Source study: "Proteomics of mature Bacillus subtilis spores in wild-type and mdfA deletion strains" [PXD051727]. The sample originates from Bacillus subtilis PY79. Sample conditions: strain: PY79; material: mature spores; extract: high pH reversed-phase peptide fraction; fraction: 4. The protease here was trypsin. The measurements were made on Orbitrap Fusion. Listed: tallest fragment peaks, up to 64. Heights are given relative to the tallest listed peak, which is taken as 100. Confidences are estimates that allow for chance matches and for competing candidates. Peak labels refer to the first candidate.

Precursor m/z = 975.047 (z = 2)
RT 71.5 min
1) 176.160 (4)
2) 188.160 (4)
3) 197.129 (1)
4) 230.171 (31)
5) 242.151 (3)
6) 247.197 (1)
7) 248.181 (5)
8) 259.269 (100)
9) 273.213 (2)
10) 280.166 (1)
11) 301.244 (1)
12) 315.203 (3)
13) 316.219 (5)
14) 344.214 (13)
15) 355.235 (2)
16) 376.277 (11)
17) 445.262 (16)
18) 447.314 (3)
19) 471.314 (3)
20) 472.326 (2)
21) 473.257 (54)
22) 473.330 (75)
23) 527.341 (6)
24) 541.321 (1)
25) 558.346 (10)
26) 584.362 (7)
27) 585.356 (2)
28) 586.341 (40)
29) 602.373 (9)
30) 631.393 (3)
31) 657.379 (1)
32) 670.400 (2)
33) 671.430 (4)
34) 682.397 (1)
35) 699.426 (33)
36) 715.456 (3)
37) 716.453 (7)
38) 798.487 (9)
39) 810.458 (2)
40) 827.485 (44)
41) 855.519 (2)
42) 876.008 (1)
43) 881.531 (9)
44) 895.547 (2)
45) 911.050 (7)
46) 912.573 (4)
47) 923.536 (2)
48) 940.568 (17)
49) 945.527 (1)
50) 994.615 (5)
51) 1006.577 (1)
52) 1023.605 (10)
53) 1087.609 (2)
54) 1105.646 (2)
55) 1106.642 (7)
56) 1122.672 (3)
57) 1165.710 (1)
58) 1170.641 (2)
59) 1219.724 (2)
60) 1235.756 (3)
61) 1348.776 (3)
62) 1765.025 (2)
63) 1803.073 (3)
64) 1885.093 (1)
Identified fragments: 230.171 intact tag, 242.151 internal LQ, 316.219 a1, 344.214 b1, 355.235 internal ILQ, 376.277 y1, 445.262 a2, 473.257 b2, 473.330 y2, 558.346 a3, 584.362 y3-H2O, 586.341 b3, 602.373 y3, 671.430 a4, 682.397 b4-NH3, 699.426 b4, 715.456 y4, 810.458 b5-NH3, 827.485 b5, 912.573 a6, 923.536 b6-NH3, 940.568 b6, 945.527 y6-CH4SO, 1023.605 b7-CH4SO, 1087.609 b7, 1170.641 b8-CH4SO
What it could be:
#1 [TMT6plex]-NEILQLM[Oxidation]M[Oxidation]IEPK[TMT6plex], confident
Modified residues: a TMT 6/10/11-plex tag on the N-terminus, oxidation on M7, oxidation on M8 and a TMT 6/10/11-plex tag on K12; Molecular formula: C80[13C]8H151N17[15N]2O25S2; Explained intensity: 65%; Bonds covered: 11 of 11; From protein: Vegetative protein 296 (sufC, P80866); Organism: Bacillus subtilis; Residues whose order the peaks leave open: none